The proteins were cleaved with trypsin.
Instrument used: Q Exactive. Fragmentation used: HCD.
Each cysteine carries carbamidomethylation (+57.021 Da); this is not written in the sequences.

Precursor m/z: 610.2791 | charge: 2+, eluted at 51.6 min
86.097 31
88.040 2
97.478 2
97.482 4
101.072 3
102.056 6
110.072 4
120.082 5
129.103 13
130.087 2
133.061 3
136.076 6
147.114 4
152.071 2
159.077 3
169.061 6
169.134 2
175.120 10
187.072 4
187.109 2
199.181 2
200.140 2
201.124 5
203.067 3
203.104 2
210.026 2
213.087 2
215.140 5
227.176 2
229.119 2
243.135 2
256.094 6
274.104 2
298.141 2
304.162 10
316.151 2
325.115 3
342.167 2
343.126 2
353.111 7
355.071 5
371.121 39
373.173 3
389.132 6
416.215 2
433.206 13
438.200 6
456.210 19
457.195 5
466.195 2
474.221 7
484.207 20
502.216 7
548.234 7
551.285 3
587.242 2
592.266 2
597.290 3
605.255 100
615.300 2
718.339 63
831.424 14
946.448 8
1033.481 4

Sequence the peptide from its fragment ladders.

For the precursor at m/z 610.2791 in charge state 2+, the neutral mass is 1218.544 Da.

The y ladder begins at 19.018 (water plus a proton) and is read from the C-terminus:
y1 175.120: +156.102 = R
y2 304.162: +129.042 = E
y3 433.206: +129.044 = E
y4 548.234: +115.028 = D
y5 605.255: +57.021 = G
y6 718.339: +113.084 = L/I
y7 831.424: +113.085 = L/I
y8 946.448: +115.024 = D
y9 1033.481: +87.033 = S
What is left from the last y ion to MH+: 186.07 = possibly W, or A + D, or E + G

b series (read from the N-terminus; start 1.007, a proton):
b(n) 187.072: +186.065 = possibly W, or A + D, or E + G
b(n) 274.104: +87.032 = S
b(n) 389.132: +115.028 = D
b(n) 502.216: +113.084 = L/I
b(n) 615.300: +113.084 = L/I

Reading, N- to C-terminus: (186.065 Da)SDLLGDEER (unresolved stretches are given as masses). Read L as L or I.

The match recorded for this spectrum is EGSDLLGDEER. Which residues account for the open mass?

The gap of 186.065 is EG, calculated 186.064.
Whole peptide: calculated 1218.536 Da, measured 1218.544.

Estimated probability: 99%
Fragment annotation:
- 86.10: immonium L/I
- 88.04: immonium D
- 102.06: a1
- 159.08: a2
- 169.06: b2-H2O
- 175.12: y1
- 187.07: b2
- 199.18: int(LL-CO)
- 201.12: int(DL-CO)
- 203.07: int(SD)
- 227.18: int(LL)
- 229.12: int(DL)
- 256.09: b3-H2O
- 274.10: b3
- 298.14: int(SDL-H2O)
- 304.16: y2
- 316.15: int(SDL)
- 371.12: b4-H2O
- 373.17: int(GSDL)
- 389.13: b4
- 416.22: y7^2
- 433.21: y3
- 474.22: a5
- 484.21: b5-H2O
- 502.22: b5
- 548.23: y4
- 587.24: y5-H2O
- 597.29: b6-H2O
- 605.26: y5
- 615.30: b6
- 718.34: y6
- 831.42: y7
- 946.45: y8
- 1033.48: y9